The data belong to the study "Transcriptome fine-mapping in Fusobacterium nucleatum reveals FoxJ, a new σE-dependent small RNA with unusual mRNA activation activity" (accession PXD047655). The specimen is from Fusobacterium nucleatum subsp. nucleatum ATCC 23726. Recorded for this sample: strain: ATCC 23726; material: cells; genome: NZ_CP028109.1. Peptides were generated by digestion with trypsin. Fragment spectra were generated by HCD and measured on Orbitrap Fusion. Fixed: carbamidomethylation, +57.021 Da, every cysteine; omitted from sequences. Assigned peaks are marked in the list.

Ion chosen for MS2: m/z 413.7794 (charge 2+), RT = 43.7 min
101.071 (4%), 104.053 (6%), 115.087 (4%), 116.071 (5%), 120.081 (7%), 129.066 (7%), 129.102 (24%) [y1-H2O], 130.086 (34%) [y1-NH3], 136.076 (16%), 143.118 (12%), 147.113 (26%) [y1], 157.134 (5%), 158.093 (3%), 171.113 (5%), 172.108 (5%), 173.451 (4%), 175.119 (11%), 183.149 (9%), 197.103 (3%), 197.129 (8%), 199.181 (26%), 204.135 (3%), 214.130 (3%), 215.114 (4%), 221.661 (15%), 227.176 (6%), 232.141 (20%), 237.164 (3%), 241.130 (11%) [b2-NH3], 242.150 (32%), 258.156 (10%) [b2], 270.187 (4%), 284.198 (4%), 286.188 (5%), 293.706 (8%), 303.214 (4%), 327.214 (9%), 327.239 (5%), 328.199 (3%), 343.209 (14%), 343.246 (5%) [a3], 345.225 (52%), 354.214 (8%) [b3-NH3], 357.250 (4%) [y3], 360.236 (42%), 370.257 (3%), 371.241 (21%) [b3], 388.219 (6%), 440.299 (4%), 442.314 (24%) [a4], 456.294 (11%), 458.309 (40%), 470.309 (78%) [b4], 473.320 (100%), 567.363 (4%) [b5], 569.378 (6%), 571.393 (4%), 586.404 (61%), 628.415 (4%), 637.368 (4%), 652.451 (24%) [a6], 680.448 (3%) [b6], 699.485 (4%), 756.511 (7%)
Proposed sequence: TRLVPIK (95%)
Molecular formula: C38H71N11O9; Error: +0.8 ppm; Share of listed intensity explained: 31%; Bonds covered: 5 of 6; From protein: ABC transporter, ATP-binding protein (oppD2, D5RBV0); Residues: 267-273; Species: Fusobacterium nucleatum; Observed mass: 825.544 Da; Order taken from the database: T1-R2
Another precursor seems to contribute: AGLIIGRK (2+), giving 129.066 b2, 242.150 b3, 303.214 y2, 360.236 y3, 473.320 y4, 586.404 y5, 699.485 y6, 756.511 y7